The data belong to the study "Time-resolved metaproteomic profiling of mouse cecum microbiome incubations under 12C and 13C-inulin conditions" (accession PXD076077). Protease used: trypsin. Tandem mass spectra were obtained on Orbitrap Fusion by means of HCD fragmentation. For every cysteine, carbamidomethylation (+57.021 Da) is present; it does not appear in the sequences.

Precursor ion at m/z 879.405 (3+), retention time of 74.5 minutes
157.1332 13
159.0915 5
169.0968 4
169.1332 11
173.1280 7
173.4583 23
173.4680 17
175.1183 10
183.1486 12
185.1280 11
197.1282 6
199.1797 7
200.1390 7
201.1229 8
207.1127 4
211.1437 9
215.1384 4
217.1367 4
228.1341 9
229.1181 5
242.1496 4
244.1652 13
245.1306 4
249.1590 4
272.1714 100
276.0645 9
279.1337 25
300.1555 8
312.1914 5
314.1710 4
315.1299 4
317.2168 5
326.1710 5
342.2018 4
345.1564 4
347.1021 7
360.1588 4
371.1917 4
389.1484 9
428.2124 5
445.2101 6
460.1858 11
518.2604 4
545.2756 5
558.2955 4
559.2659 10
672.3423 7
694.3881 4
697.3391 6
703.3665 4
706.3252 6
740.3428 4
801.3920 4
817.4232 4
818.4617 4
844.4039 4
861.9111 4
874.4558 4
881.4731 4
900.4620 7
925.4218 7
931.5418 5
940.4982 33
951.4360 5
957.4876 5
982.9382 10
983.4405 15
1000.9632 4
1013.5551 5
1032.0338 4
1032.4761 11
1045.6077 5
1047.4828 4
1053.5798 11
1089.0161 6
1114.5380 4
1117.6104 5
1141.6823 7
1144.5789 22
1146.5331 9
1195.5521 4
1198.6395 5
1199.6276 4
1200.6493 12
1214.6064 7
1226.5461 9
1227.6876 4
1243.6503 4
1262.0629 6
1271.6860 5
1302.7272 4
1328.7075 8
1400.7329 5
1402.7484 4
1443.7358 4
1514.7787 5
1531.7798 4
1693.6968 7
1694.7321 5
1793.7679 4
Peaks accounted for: 175.1183 -> y1, 272.1714 -> y2, 817.4232 -> y7, 1146.5331 -> y10, 925.4218 -> y16 2+, 982.9382 -> y17 2+, 1032.4761 -> y18 2+, 1089.0161 -> y19 2+, 1226.5461 -> y21 2+, 1262.0629 -> y22 2+, 185.1280 -> b2, 345.1564 -> b3, 460.1858 -> b4, 672.3423 -> b6, 157.1332 -> a2, 242.1496 -> internal-AVA, 300.1555 -> internal-EAV, 326.1710 -> internal-IDP, 347.1021 -> internal-ACD, 371.1917 -> internal-EAVA, 389.1484 -> internal-CDL, 983.4405 -> y17 2+ 13C
Rank 1: IACDLVDEGMRTEEEAVAM(ox)IDPR (firm, 98%)
Modifications: oxidation on M19; Formula: C107H178N30O41S3; Monoisotopic mass: 2635.1928 Da; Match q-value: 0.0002